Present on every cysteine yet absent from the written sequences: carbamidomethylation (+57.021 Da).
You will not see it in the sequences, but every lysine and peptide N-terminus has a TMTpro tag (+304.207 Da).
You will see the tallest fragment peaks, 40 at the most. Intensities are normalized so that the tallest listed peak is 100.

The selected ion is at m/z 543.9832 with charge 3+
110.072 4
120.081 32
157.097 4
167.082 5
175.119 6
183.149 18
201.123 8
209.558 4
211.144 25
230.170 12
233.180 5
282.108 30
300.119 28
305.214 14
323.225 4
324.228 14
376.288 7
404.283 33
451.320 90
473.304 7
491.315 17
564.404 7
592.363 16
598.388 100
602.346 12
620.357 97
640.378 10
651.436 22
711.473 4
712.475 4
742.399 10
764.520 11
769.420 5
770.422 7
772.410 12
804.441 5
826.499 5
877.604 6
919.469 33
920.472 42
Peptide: VSEPSDIFK (confident)
Mods: only the fixed ones
Formula: C62[13C]14H122N12[15N]4O22
Precursor mass error: +0.4 ppm
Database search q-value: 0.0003
Observed mass: 1628.928 Da
Order taken from the database: P4-S5
Peaks accounted for: 120.081 (imm(F)), 282.108 (internal-PSD-H2O), 300.119 (internal-PSD), 305.214 (cleaved tag), 376.288 (a1), 404.283 (b1), 451.320 (y1), 473.304 (b2-H2O), 491.315 (b2), 592.363 (a3), 598.388 (y2), 602.346 (b3-H2O), 620.357 (b3), 711.473 (y3), 804.441 (b5), 826.499 (y4), 919.469 (b6)

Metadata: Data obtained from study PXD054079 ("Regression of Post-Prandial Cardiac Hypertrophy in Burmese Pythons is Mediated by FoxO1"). The sample originates from Python bivittatus. Recorded for this sample: material: heart ventricle tissue; mixed: pooled feeding timepoints (TMT multiplex). Digestion enzyme: trypsin. Instrument used: Q Exactive HF-X. Fragment m/z values are singly charged equivalents where a charge could be assigned, and as recorded otherwise.